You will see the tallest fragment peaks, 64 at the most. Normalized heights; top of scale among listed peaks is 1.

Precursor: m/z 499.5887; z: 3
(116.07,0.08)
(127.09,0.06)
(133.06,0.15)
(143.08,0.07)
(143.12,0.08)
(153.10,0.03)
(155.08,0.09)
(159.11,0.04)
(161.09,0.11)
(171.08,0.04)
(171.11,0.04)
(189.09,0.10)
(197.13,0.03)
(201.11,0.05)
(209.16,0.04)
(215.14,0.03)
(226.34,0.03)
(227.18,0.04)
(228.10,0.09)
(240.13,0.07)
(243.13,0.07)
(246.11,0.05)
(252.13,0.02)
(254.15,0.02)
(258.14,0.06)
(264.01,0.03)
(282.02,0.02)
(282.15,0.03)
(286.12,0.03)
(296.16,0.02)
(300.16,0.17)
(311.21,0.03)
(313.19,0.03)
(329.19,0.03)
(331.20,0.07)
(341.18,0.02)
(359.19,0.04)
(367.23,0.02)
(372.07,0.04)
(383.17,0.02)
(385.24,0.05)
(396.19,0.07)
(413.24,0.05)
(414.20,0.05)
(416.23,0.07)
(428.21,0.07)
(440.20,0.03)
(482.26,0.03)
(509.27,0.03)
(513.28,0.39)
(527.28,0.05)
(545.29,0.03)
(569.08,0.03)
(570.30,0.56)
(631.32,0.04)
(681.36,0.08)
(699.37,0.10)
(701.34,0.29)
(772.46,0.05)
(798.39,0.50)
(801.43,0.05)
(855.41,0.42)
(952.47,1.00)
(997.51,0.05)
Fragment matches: y3 +GPR 329.19 | y4 +S 416.23 | y5 +P 513.28 | y6 +G 570.30 | y7 +M 701.34 | y8 +P 798.39 | y9 +G 855.41 | y9 2+ 428.21 | y10 +P 952.47 | b2 +ST 189.09 | b3 +G 246.11 | b4 +I 359.19 | b6 +SV 545.29 | b8 +PG 699.37 | b2-H2O 171.08 | b3-H2O 228.10 | b4-H2O 341.18 | b6-H2O 527.28 | b8-H2O 681.36 | a2 161.09 | a4 331.20 | internal PG-CO 127.09 | internal GI-CO 143.12 | internal PG 155.08 | internal GI 171.11 | internal VP 197.13 | internal GIS-H2O 240.13 | internal PGP 252.13 | internal VPG 254.15 | internal GIS 258.14 | internal GPM 286.12 | internal PGPM 383.17 | internal PGPMG 440.20
Candidate peptides:
1) STGISVPGPMGPSGPR | high
Modifications: none | Monoisotopic mass: 1495.7453 Da | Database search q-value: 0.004

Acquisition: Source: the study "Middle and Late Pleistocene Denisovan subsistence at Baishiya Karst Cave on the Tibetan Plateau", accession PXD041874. Conditions of this sample: material: bone; setting: modern reference specimen. Enzymatic digestion was performed using trypsin. Tandem mass spectra were obtained on Orbitrap Exploris 480.